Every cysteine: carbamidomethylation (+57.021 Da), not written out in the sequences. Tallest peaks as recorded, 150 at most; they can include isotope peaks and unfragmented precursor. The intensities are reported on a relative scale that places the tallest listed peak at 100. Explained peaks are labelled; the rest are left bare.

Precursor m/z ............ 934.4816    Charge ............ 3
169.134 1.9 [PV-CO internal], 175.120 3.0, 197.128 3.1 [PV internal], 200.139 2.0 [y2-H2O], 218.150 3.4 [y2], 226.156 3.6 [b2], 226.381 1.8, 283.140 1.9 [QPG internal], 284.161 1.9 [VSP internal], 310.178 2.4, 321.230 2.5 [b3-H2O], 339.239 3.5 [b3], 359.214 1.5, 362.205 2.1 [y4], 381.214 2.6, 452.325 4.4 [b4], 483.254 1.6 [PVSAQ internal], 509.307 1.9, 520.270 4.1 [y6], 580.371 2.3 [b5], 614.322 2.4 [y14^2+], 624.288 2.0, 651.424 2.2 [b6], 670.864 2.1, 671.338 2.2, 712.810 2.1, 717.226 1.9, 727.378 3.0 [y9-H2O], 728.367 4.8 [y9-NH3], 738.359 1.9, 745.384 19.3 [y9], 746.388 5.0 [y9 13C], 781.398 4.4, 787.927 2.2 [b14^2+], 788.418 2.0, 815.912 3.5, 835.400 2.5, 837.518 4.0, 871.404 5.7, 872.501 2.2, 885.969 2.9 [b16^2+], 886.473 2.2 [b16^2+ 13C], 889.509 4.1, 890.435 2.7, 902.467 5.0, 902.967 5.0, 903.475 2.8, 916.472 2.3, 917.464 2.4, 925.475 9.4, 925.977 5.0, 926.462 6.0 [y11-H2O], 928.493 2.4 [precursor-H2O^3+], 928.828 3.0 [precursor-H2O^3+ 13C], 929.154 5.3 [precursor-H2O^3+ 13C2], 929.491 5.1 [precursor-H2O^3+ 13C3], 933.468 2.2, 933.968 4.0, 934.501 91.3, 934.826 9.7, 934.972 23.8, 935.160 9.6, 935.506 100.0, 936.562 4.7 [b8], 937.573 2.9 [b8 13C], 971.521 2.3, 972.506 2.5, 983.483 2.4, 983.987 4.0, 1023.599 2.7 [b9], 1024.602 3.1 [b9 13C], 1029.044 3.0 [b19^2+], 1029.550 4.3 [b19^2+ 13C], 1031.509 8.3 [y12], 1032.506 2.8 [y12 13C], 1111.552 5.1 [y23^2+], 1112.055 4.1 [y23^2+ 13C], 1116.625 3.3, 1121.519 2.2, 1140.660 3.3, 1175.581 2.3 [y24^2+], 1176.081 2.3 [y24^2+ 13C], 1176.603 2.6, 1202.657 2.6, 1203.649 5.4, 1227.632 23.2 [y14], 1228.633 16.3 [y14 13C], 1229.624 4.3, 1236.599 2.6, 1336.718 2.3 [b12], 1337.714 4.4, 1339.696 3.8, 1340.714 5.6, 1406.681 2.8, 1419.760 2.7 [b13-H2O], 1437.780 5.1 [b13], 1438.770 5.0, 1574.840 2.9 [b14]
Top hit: KPLLQAWVSPSETHPVSAQPGAGTGSAK
ID confidence: 0.90
Could also be: none close
Mods: none
Monoisotopic mass: 2800.4508 Da
Precursor mass error: -9.9 ppm
From protein: Rab11 family-interacting protein 1 (RAB11FIP1, Q6WKZ4)
Species: Homo sapiens

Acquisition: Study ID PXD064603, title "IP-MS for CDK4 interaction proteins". The material is from Homo sapiens. Conditions of this sample: strain: HEK-293T; material: cells; genotype: Flag empty vector; treatment: anti-Flag immunoprecipitation; time: 48 h after transfection; extract: Flag M2-agarose pull-down, SDS-PAGE. Digestion enzyme: trypsin. Note that the data were acquired on Orbitrap Fusion Lumos with HCD fragmentation.